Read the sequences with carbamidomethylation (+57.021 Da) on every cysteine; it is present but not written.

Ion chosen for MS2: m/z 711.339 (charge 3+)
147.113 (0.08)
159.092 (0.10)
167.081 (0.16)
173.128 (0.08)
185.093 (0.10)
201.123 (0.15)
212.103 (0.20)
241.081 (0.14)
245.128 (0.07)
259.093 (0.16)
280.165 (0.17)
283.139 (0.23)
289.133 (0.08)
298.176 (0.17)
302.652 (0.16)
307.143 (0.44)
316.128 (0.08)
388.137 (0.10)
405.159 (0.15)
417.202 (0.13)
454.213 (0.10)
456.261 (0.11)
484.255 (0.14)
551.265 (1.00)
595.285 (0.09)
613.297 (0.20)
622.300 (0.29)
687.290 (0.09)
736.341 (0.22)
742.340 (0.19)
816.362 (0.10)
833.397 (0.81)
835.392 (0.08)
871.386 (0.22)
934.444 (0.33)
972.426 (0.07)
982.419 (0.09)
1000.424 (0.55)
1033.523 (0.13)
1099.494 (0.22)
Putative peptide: PSLWEEEEVVTPNAPFCK
Confidence: 0.99
Runners-up: nothing close
Modified residues: only the fixed ones
Formula: C96H142N22O31S
Intensity explained: 95%
Cleavages seen: 16 of 17
Precursor neutral mass: 2130.995 Da
Peak annotations: 147.113 is y1 | 159.092 is Imm-W | 167.081 is b2-H2O | 173.128 is internal SL-CO | 185.093 is b2 | 201.123 is internal SL | 212.103 is internal PN | 241.081 is internal EE-H2O | 245.128 is internal PF | 259.093 is internal EE | 280.165 is b3-H2O | 283.139 is internal PNA | 289.133 is y2-H2O | 298.176 is b3 | 307.143 is y2 | 316.128 is internal WE | 388.137 is internal EEE | 405.159 is internal PFC | 417.202 is y7²⁺ | 454.213 is y3 | 456.261 is a4 | 484.255 is b4 | 551.265 is y4 | 595.285 is b5-H2O | 613.297 is b5 | 622.300 is y5 | 687.290 is internal PNAPFC | 736.341 is y6 | 742.340 is b6 | 816.362 is y7-NH3 | 833.397 is y7 | 871.386 is b7 | 934.444 is y8 | 972.426 is a8 | 982.419 is b8-H2O | 1000.424 is b8 | 1099.494 is b9

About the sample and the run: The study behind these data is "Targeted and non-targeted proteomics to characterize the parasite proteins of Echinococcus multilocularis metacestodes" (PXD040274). Taxonomy: Echinococcus multilocularis. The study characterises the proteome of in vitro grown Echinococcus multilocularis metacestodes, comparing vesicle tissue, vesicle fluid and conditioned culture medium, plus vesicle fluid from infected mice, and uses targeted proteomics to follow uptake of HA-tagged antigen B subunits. Recorded for this sample: material: metacestode vesicle tissue; method: nanoLC C18, Q Exactive, data-dependent label-free. Proteins were cut into peptides with trypsin. Method used for fragmentation: HCD.